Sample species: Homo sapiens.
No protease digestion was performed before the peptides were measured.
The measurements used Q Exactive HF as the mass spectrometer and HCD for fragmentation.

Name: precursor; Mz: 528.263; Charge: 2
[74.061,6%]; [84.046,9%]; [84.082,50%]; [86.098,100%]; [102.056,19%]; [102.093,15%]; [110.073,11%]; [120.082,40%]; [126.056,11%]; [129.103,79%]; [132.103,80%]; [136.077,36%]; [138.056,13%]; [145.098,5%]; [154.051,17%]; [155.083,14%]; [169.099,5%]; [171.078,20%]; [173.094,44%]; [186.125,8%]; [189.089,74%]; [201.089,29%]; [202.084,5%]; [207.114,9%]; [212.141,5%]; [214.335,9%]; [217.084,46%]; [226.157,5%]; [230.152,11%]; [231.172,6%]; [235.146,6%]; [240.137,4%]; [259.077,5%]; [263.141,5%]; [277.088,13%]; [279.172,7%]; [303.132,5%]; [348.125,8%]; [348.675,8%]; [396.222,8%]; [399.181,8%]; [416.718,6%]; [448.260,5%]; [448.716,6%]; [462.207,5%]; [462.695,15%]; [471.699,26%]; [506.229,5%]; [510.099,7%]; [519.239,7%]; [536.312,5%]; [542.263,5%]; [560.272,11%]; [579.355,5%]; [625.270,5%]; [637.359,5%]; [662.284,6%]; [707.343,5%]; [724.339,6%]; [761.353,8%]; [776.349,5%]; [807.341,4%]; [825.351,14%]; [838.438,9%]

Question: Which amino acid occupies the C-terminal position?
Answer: Leucine or isoleucine, written L/I.

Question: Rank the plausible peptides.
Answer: AEM(ox)EGKYVI
ID confidence: near certain, 99%
Lower-ranked matches: none found

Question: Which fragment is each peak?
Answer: 132.103 [y1+], 231.172 [y2+], 579.355 [y5+], 201.089 [b2+], 348.125 [b3+], 662.284 [b6+], 825.351 [b7+], 761.353 [b7-CH4SO+], 807.341 [b7-H2O+], 173.094 [a2+], 448.260 [internal GKYV], 462.207 [internal M(ox)EGK], 84.046 [immonium E-H2O], 84.082 [immonium K-NH3], 86.098 [immonium L/I], 102.056 [immonium E], 136.077 [immonium Y]